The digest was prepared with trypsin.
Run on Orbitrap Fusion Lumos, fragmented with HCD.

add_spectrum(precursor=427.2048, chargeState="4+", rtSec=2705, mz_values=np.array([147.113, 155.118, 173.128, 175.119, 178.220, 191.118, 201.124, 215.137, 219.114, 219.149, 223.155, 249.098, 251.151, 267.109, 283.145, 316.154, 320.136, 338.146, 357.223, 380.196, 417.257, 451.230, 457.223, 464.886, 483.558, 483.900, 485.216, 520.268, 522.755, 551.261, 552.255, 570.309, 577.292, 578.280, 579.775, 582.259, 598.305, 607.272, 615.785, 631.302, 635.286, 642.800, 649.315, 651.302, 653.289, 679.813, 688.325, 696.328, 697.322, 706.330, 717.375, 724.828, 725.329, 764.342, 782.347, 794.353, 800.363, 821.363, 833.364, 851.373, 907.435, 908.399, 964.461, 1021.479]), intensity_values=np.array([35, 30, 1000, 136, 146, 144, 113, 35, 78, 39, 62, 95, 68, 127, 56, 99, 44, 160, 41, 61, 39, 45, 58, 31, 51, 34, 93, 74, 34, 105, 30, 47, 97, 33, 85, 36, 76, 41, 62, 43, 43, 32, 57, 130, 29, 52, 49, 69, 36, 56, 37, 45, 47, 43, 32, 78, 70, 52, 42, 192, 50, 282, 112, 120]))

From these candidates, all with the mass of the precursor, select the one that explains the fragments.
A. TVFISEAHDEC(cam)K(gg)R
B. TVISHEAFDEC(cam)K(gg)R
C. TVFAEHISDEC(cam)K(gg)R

Answer: C, TVFAEHISDEC(cam)K(gg)R. For the b and y ions, the match counts are 7 for A, 7 for B and 10 for C.

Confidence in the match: very strong
What each peak is: 175.119: y1, 417.257: y2, 577.292: y3, 706.330: y4, 821.363: y5, 908.399: y6, 1021.479: y7, 579.775: y8 2+, 679.813: y10 2+, 201.124: b2, 688.325: y4-H2O, 635.286: y9-H2O 2+, 794.353: y12-NH3 2+, 173.128: a2, 191.118: internal FA-CO, 219.114: internal FA, 223.155: internal HI-CO, 249.098: internal EH-H2O, 251.151: internal HI, 267.109: internal EH, 316.154: internal ISD, 320.136: internal AEH-H2O, 338.146: internal AEH, 380.196: internal EHI, 451.230: internal AEHI, 485.216: internal FAEH